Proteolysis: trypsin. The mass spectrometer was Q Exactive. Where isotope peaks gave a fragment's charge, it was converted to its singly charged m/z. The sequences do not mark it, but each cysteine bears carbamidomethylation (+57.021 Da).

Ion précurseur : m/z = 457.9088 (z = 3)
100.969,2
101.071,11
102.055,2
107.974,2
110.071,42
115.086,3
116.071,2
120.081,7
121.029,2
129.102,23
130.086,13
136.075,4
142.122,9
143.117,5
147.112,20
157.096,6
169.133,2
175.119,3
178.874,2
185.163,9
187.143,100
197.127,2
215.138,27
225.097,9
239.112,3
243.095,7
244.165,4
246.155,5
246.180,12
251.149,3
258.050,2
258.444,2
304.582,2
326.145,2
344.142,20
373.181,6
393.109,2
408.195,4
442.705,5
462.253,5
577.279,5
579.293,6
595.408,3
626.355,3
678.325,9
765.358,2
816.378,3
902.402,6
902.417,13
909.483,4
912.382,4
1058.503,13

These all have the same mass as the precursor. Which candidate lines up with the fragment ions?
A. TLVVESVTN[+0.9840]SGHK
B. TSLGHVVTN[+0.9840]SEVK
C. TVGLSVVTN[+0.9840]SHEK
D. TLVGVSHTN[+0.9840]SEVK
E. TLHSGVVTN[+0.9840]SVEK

D = TLVGVSHTN[+0.9840]SEVK. Count the b and y ions that match: 4 for A, 5 for B, 2 for C, 10 for D and 6 for E.

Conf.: 99%
Ions assigned:
y1 +K 147.112
y2 +V 246.180
y4 +SE 462.253
y5 +N[+0.9840] 577.279
y6 +T 678.325
y7++ +H 408.195
y8 +S 902.417
y10 +GV 1058.503
y11++ +V 579.293
b2 +TL 215.138
y1-H2O 129.102
y1-NH3 130.086
y8-H2O++ 442.705
b2-H2O 197.127
a2 187.143
internal-VG 157.096
internal-SH 225.097
internal-HT 239.112
internal-SHT 326.145
immonium E 102.055
immonium H 110.071